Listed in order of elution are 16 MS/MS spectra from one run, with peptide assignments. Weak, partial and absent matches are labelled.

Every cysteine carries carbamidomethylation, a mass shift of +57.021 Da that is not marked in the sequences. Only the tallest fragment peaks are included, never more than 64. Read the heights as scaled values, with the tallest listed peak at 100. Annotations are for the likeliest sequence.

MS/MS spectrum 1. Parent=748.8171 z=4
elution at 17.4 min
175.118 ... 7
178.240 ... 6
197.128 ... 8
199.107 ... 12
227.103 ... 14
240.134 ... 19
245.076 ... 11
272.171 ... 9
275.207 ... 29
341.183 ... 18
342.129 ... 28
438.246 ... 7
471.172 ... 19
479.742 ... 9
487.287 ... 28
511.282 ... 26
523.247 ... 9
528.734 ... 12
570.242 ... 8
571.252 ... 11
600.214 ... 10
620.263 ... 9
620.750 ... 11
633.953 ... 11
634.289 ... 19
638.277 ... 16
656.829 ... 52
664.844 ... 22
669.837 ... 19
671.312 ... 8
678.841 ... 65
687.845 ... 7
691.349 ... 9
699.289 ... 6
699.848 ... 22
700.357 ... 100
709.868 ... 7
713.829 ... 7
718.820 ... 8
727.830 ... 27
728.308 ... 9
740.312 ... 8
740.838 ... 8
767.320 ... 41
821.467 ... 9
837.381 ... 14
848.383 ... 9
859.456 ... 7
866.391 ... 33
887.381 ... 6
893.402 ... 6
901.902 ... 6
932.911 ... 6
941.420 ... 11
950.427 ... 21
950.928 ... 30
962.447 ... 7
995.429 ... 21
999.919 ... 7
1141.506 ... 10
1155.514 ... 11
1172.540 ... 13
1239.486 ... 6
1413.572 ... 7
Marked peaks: none
Peptide: no peptide assigned

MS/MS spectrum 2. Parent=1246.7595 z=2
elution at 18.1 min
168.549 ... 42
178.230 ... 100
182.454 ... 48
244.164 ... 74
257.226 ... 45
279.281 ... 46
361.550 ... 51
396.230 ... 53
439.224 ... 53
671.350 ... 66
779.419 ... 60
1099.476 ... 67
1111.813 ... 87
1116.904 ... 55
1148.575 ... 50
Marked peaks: y_2 at 244.164, b_4-H2O at 439.224
Peptide: EVLDISKGLVGRLTTLVDLLLPK
Match probability: 0.50

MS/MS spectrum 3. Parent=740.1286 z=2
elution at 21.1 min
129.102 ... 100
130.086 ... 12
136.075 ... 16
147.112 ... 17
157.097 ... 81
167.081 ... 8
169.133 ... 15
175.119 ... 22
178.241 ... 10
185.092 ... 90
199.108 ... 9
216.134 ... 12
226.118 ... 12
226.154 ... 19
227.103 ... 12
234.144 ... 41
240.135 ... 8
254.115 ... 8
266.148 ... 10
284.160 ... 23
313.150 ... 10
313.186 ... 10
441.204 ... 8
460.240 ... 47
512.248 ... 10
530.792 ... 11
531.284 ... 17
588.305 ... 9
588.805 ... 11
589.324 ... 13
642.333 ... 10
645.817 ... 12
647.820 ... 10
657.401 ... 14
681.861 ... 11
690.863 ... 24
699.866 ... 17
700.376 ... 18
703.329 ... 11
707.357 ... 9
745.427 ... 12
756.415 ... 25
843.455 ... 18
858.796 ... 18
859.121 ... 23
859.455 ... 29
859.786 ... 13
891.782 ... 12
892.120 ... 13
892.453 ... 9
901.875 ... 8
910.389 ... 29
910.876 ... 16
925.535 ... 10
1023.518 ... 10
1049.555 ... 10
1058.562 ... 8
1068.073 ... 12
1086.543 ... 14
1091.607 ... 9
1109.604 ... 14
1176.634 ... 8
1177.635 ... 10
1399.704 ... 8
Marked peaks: none
Peptide: no reliable match

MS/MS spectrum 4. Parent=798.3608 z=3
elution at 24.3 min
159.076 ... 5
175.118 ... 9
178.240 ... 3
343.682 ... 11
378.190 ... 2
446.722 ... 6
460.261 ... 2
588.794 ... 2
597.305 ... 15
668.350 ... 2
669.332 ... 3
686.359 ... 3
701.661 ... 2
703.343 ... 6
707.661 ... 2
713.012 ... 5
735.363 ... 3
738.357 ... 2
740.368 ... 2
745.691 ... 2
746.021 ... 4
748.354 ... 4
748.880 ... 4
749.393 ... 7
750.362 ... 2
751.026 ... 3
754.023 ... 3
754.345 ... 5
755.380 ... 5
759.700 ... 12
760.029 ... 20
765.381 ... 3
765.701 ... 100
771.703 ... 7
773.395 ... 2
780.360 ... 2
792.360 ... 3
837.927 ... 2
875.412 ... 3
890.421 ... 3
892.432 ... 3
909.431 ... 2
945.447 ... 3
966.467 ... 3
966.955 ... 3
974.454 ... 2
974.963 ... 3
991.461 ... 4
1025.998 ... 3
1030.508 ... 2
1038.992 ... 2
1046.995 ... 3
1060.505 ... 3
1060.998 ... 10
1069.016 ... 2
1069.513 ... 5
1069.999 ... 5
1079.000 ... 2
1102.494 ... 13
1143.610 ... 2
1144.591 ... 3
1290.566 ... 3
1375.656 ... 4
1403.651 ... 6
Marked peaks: b_2 at 159.076, y_1 at 175.118, y_5(2+) at 343.682, y_6-H3PO4(2+) at 378.190, y_7-H3PO4(2+) at 446.722, y_3 at 460.261, y_10-H3PO4(2+) at 597.305, y_5-H2O at 668.350, y_5-NH3 at 669.332, y_5 at 686.359, y_12-H3PO4(2+) at 703.343, y_6-H3PO4 at 755.380, parent-H3PO4(3+) at 765.701, parent-H2O(3+) at 792.360, y_14-H3PO4(2+) at 837.927, b_8 at 890.421, y_7-H3PO4 at 892.432, y_16-H3PO4(2+) at 974.963, b_19-H3PO4(2+) at 1060.998, y_18-H3PO4(2+) at 1069.016, y_18-H3PO4(2+) 13C at 1069.513, b_10 at 1102.494, b_12 at 1290.566, a_13 at 1375.656, b_13 at 1403.651
Peptide: SASTNCLRPDTSLHS(ph)PERER
Match probability: 0.99
Calculated monoisotopic mass: 2392.0591 Da
Intensity explained: 60%
Cleavages seen: 8 of 19

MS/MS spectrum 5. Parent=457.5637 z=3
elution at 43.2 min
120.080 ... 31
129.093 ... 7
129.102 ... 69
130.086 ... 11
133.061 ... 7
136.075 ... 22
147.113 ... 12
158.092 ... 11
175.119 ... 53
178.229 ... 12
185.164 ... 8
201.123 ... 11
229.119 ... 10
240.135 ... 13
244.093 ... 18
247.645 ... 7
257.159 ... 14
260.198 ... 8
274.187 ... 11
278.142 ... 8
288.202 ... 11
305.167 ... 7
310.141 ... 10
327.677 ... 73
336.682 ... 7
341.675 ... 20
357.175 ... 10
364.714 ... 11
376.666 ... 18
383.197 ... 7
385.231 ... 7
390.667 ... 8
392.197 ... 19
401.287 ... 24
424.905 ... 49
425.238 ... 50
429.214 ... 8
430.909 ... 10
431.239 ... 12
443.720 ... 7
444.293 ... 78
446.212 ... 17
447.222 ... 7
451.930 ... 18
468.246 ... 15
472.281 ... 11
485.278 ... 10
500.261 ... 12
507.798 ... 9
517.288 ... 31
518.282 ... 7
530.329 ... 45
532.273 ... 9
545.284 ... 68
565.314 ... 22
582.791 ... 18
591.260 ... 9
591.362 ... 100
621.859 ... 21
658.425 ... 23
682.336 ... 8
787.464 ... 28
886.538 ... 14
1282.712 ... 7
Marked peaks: imm F at 120.080, imm Y at 136.075, y_1-NH3 at 158.092, y_1 at 175.119, y_2-NH3 at 257.159, y_2 at 274.187, b_6-H3PO4(2+) at 341.675, y_6(2+) at 364.714, parent-H3PO4(3+) at 424.905, parent-H3PO4(3+) 13C at 425.238, b_8-H3PO4(2+) at 443.720, y_4 at 444.293, b_4-H3PO4 at 446.212, b_9-H3PO4(2+) at 500.261, b_5-H3PO4 at 545.284, y_5 at 591.362, b_6-H3PO4 at 682.336
Peptide: YRGS(ph)VHFGLVR
Match probability: 0.80
Further peaks fit a co-eluting peptide: KLDQVEKELLR, 3+, precursor 457.61. Ions: y_2 at 288.202, y_3 at 401.287, y_4 at 530.329, y_5 at 658.425, y_6 at 787.464, y_7 at 886.538

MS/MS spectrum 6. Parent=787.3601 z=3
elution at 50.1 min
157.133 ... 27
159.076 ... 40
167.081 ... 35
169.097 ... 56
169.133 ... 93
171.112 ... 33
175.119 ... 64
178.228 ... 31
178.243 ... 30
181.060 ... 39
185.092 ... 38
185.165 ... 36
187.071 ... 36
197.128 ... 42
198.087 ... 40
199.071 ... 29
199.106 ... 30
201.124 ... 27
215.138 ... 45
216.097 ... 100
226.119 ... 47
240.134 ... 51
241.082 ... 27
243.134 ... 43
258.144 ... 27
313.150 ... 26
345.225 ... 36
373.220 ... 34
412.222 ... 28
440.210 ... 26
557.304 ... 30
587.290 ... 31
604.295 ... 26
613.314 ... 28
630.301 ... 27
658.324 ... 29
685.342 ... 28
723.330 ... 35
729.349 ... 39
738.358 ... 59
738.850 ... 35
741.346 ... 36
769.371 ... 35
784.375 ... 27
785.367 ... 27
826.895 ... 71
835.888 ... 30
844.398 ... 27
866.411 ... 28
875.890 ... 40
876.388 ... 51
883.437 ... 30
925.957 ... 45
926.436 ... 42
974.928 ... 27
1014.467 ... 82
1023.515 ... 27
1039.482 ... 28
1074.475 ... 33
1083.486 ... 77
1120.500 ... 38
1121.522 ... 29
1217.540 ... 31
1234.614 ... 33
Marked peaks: y_1 at 175.119, b_2-H2O at 198.087, b_2-NH3 at 199.071, b_2 at 216.097, b_3 at 313.150, y_3 at 345.225, b_4 at 412.222, y_5 at 557.304, y_15-H3PO4(2+) at 826.895, y_15(2+) at 875.890, y_15(2+) 13C at 876.388, y_17-H3PO4(2+) at 925.957, y_17(2+) at 974.928, y_9 at 1014.467, y_10-H3PO4 at 1083.486
Peptide: SQPVPTPVMNKS(ph)PCEAPDGLR
Match probability: 0.90
Calculated monoisotopic mass: 2359.0702 Da
Intensity explained: 30%
Cleavages seen: 8 of 20

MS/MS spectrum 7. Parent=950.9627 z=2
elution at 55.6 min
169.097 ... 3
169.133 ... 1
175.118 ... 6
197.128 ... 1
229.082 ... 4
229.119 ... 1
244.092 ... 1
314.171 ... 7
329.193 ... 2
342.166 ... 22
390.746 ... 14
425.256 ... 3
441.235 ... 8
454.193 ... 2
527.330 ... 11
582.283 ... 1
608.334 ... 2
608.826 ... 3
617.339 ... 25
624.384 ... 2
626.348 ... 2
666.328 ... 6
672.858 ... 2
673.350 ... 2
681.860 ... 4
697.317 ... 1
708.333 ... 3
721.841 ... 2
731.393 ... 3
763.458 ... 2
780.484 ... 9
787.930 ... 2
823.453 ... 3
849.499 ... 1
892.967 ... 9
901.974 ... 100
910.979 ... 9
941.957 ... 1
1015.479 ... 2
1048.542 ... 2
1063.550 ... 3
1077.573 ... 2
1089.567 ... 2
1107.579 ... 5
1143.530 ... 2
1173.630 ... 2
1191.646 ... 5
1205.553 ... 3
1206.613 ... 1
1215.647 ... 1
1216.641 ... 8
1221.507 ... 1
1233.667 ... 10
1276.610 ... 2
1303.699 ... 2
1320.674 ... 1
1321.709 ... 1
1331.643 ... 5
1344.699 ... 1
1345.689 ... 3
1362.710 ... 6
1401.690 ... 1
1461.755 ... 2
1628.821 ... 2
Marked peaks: none
Peptide: none found

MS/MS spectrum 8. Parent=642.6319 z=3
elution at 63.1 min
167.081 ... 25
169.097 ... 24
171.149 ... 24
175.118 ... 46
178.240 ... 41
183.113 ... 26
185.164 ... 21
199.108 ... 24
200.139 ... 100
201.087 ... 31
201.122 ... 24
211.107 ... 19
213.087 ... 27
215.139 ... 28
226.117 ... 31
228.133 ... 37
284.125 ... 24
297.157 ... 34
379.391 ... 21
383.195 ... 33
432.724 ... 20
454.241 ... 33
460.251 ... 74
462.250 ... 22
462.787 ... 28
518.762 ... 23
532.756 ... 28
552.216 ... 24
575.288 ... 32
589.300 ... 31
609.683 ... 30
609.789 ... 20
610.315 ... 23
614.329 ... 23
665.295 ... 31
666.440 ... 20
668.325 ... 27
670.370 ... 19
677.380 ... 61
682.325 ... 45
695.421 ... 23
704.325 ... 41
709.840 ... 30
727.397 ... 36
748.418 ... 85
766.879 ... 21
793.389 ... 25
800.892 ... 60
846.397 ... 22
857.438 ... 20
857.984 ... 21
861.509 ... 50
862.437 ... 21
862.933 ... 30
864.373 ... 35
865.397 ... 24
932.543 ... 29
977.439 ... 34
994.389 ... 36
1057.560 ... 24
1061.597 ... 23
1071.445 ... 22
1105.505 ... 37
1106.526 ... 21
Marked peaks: a_2 at 200.139, b_2-NH3 at 211.107, b_2 at 228.133, b_3-H3PO4 at 297.157, y_5 at 589.300, y_10(2+) at 609.789, b_6-H3PO4 at 610.315, y_6 at 704.325, y_12(2+) at 709.840, y_14-H3PO4(2+) at 800.892, y_15-H3PO4(2+) at 857.438, y_7 at 864.373, y_8 at 977.439, y_9 at 1105.505
Peptide: NLS(ph)LEAIQLCDRDGNK
Match probability: 0.99
Calculated monoisotopic mass: 1924.8714 Da
Intensity explained: 26%
Cleavages seen: 8 of 15

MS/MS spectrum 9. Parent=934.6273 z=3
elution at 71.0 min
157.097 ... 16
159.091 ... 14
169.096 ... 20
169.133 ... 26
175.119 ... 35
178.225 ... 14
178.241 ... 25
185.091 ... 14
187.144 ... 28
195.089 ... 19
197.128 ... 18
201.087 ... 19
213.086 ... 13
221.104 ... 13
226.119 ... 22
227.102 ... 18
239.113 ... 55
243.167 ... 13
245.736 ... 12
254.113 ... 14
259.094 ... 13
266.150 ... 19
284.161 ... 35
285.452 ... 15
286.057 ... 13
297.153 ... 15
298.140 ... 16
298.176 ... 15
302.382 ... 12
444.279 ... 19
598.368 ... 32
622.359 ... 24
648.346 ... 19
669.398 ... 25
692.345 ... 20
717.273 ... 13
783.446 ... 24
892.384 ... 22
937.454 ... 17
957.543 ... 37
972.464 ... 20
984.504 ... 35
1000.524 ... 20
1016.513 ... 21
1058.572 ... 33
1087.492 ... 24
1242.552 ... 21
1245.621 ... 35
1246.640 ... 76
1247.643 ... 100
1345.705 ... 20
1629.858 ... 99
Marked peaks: none
Peptide: no peptide assigned

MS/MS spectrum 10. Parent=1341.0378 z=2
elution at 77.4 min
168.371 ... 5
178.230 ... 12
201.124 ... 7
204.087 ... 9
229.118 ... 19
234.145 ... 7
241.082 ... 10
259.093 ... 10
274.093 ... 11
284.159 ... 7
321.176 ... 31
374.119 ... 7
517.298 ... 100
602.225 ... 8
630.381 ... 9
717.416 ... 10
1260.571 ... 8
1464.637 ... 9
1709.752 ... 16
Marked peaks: a_2 at 201.124, b_2 at 229.118, y_2 at 234.145, internal-EE-H2O at 241.082, internal-EE at 259.093, internal-PVS at 284.159, y_3 at 321.176, internal-EED at 374.119, y_5 at 517.298, b_5 at 602.225, y_6 at 630.381, y_7 at 717.416, y_12-H3PO4 at 1260.571, y_14-H3PO4 at 1464.637
Peptide: VEEEDTGDPFGFDS(ph)DDESLPVSSK
Match probability: 0.80

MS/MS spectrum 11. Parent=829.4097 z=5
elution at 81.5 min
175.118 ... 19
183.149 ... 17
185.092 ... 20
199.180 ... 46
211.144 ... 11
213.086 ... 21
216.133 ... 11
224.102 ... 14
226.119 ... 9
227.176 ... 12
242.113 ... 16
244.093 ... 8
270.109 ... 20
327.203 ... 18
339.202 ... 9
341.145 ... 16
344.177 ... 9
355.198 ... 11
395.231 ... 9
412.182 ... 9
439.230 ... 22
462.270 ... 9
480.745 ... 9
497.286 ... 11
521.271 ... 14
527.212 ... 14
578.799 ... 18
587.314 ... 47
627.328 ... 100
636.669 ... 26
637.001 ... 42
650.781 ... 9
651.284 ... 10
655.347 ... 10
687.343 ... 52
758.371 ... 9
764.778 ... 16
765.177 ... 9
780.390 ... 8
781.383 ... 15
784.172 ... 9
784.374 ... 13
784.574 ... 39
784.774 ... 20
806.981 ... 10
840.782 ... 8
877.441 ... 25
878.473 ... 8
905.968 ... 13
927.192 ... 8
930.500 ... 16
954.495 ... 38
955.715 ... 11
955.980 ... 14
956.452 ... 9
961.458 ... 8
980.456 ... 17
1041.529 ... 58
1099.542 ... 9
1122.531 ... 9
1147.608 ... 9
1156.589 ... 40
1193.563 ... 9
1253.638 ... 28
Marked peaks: y_1 at 175.118, internal-LP-CO at 183.149, internal-SP at 185.092, a_2 at 199.180, internal-LP at 211.144, internal-PD at 213.086, internal-SK at 216.133, b_2 at 227.176, internal-DGA at 244.093, internal-PDG at 270.109, internal-PDGA at 341.145, internal-PPLS at 395.231, internal-PDGAA at 412.182, y_10-H2O(2+) at 521.271, internal-PDGAAD at 527.212, y_11(2+) at 578.799, y_5 at 587.314, y_12(2+) at 627.328, y_18(3+) at 636.669, y_18(3+) 13C at 637.001, internal-PPLSPY at 655.347, y_37(5+) at 784.172, y_37(5+) 13C at 784.374, y_37(5+) 13C2 at 784.574, y_37(5+) 13C3 at 784.774, y_17(2+) at 905.968, y_9 at 930.500, y_18(2+) at 954.495, y_10-H2O at 1041.529, y_11 at 1156.589, y_12 at 1253.638
Peptide: LLPDGAADGSFYLHS(ph)PEGLSKPPLSPYPPEGASKPLSDR
Match probability: 0.30
Competing matches: LLPDGAADGSFY(ph)LHSPEGLSKPPLSPYPPEGASKPLSDR, probability 0.15; LLPDGAADGS(ph)FYLHSPEGLSKPPLSPYPPEGASKPLSDR, probability 0.10; LLPDGAADGSFYLHSPEGLS(ph)KPPLSPYPPEGASKPLSDR, probability 0.05
These differ only in where the modification sits.

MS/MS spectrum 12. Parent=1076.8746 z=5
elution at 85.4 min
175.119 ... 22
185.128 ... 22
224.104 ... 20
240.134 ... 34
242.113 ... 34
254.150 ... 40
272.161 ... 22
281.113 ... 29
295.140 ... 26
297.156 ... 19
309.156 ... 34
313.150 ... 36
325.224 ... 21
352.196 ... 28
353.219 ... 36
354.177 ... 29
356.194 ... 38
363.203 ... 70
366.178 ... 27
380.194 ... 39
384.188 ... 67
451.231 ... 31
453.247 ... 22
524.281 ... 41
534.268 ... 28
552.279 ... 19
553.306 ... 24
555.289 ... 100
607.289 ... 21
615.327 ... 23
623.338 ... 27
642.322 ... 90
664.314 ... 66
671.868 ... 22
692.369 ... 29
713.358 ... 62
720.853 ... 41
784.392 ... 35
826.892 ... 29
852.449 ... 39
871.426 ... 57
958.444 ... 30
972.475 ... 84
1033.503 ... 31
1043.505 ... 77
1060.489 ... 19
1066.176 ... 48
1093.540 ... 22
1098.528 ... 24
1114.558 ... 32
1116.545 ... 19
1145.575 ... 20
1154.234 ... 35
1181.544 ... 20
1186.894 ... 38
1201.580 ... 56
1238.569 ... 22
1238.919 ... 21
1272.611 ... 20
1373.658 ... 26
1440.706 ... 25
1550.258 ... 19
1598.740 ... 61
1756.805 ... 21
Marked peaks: none
Peptide: no confident match

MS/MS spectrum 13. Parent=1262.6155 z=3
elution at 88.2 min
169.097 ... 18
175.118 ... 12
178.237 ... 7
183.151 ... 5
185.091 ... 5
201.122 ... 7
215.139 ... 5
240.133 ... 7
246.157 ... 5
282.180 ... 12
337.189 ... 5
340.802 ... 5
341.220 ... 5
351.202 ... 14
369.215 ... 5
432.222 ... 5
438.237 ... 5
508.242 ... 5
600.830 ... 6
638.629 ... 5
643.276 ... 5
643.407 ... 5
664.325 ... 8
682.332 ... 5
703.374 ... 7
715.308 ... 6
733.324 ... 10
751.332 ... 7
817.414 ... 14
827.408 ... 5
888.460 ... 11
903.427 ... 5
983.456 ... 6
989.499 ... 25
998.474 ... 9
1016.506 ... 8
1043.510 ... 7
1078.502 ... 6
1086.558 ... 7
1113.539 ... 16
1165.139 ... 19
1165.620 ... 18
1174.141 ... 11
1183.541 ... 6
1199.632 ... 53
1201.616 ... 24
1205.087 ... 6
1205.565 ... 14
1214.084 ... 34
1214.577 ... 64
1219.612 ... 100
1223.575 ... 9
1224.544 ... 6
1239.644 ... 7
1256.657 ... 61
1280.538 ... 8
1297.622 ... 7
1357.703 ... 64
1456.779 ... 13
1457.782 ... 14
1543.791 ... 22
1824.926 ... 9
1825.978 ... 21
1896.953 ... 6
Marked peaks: y_1 at 175.118, b_2-H2O at 185.091, internal-APA at 240.133, y_2 at 246.157, internal-PAL at 282.180, internal-PALS at 369.215, y_6 at 703.374, b_8-H3PO4 at 751.332, y_7 at 817.414, y_8 at 888.460, y_9 at 989.499, b_12-H3PO4 at 1113.539, y_11 at 1199.632, y_12-NH3 at 1239.644, y_12 at 1256.657, b_13-H2O at 1280.538, y_13 at 1357.703, y_14 at 1456.779, y_14 13C at 1457.782, y_15 at 1543.791
Peptide: TTAGTYSS(ph)PPPASYSTLQAPALSVTGPITANSEQIAR
Match probability: 0.35
Competing matches: TTAGTYS(ph)SPPPASYSTLQAPALSVTGPITANSEQIAR, probability 0.15; TTAGT(ph)YSSPPPASYSTLQAPALSVTGPITANSEQIAR, probability 0.10; TT(ph)AGTYSSPPPASYSTLQAPALSVTGPITANSEQIAR, probability 0.10
These differ only in where the modification sits.

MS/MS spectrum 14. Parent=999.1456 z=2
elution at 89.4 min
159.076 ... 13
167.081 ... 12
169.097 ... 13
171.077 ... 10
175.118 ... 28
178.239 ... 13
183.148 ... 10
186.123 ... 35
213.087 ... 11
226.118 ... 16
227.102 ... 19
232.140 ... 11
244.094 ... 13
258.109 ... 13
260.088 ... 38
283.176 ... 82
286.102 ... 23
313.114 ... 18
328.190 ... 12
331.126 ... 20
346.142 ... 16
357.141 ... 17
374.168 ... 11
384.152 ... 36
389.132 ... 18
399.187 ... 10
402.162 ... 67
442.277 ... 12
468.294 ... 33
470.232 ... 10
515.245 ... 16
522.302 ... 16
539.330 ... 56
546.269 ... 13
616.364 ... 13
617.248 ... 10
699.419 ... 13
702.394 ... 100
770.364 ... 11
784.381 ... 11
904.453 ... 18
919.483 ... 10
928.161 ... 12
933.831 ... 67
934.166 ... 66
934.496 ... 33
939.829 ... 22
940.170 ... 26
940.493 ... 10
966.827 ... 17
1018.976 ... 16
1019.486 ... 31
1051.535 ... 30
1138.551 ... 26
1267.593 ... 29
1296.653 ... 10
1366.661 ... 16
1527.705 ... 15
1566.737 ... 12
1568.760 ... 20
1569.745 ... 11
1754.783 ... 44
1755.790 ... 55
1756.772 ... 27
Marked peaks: none
Peptide: no peptide assigned

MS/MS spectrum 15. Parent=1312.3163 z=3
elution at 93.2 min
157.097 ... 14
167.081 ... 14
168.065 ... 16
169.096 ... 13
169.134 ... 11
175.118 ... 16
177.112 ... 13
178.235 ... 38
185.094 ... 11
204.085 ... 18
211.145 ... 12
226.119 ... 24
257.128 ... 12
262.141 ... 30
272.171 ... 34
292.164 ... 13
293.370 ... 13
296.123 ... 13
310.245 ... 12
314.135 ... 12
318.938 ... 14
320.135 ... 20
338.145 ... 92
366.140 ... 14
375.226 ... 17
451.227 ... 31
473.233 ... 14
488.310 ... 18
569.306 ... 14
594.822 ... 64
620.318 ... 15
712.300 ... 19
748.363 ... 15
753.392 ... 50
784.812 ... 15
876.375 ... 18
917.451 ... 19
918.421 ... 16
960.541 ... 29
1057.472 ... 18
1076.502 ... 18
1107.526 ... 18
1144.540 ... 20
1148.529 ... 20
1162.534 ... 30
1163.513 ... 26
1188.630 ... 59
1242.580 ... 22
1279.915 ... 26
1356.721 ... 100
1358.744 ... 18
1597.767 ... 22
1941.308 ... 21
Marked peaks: none
Peptide: no peptide assigned

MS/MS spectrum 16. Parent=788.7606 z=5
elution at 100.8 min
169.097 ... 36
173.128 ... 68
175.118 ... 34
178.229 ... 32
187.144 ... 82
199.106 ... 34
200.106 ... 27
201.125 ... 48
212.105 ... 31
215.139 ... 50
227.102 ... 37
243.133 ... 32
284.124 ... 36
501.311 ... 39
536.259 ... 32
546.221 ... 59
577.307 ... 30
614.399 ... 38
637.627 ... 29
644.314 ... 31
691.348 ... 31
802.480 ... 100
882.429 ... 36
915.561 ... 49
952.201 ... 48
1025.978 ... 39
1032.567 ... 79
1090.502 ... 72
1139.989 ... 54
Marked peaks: none
Peptide: none found

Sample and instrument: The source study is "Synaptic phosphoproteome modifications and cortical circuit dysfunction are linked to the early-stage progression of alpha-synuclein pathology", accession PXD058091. The analysed material came from Mus musculus. Cortex homogenized in ammonium bicarbonate with inhibitors, acetone precipitated, reduced/alkylated (iodoethanol), barocycler trypsin digestion, C18 desalting, PolyMAC phosphopeptide enrichment; nanoLC C18 160-min gradient, Orbitrap Fusion Lumos DDA HCD. Sample conditions: strain: C57; material: sensorimotor cortex homogenate; treatment: alpha-synuclein preformed fibrils; time: 3 months post-injection; extract: phosphopeptide enrichment (PolyMAC). The peptides come from proteins digested with trypsin. Mass spectrometer: Orbitrap Fusion Lumos. Fragmentation method: HCD.